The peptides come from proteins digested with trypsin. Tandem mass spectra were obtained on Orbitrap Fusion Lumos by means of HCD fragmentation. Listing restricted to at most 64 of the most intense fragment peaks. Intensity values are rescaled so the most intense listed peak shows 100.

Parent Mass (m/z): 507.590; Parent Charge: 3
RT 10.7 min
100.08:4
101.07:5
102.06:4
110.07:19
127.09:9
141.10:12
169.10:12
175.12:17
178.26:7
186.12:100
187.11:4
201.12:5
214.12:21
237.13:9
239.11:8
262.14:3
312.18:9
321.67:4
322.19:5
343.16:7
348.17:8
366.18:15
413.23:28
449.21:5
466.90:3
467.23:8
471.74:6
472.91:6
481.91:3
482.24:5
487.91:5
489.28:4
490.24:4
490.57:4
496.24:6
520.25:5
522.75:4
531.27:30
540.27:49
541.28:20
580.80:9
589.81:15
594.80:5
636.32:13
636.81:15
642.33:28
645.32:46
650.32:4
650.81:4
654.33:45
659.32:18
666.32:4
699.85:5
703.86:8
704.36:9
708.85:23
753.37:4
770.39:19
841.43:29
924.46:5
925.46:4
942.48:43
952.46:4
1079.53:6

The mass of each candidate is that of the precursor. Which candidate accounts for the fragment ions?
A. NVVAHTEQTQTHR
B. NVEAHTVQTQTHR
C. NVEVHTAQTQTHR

Best fit: C
Matches among the b and y ions: 10 for A, 12 for B and 17 for C.

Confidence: 0.99
Identified fragments:
175.12  y1 +R
312.18  y2 +H
413.23  y3 +T
541.28  y4 +Q
642.33  y5 +T
321.67  y5(2+)
770.39  y6 +Q
841.43  y7 +A
942.48  y8 +T
471.74  y8(2+)
1079.53  y9 +H
540.27  y9(2+)
589.81  y10(2+) +V
654.33  y11(2+) +E
703.86  y12(2+) +V
214.12  b2 +NV
343.16  b3 +E
262.14  y4-H2O(2+)
753.37  y6-NH3
924.46  y8-H2O
925.46  y8-NH3
531.27  y9-H2O(2+)
580.80  y10-H2O(2+)
645.32  y11-H2O(2+)
186.12  a2
237.13  int(VH)
239.11  int(HT)
348.17  int(EVH-H2O)
366.18  int(EVH)
467.23  int(EVHT)
101.07  immonium Q
102.06  immonium E
110.07  immonium H
704.36  y12(2+) M+1